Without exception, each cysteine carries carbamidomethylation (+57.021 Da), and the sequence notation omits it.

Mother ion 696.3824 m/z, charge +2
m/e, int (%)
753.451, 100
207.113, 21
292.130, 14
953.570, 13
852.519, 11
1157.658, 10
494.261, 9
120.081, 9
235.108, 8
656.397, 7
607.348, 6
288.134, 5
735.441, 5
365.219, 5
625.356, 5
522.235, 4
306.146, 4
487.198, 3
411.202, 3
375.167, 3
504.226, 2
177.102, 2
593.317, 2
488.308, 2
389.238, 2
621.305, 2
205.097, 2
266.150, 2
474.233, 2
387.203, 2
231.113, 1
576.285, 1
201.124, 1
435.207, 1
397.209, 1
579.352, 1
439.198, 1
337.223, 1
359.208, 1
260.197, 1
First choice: SFGFTVPPAVELK (99%)
PTMs: none | Formula: C67H102N14O18 | Monoisotopic mass: 1390.7497 Da | Mass error: +0.4 ppm | Share of listed intensity explained: 90% | Cleavages seen: 9 of 12 | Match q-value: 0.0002
Identified fragments:
y2 260.20
y3 389.24
y4 488.31
y6 656.40
y7 753.45
y8 852.52
y9 953.57
y11 1157.66
b2 235.11
b3 292.13
b4 439.20
y7-H2O 735.44
b5-H2O 522.24
b6-H2O 621.31
a2 207.11
a4 411.20
internal-FG-CO 177.10
internal-TV 201.12
internal-FG 205.10
internal-PPA 266.15
internal-GFT-H2O 288.13
internal-GFT 306.15
internal-VPPA 365.22
internal-PAVE 397.21
internal-PPAVE 494.26
internal-PPAVEL 607.35
imm(F) 120.08

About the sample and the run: Species in the dataset: Spodoptera frugiperda and Trichoplusia ni. Digestion protease: trypsin. Fragments with a clear isotope pattern were recalculated as singly charged ions.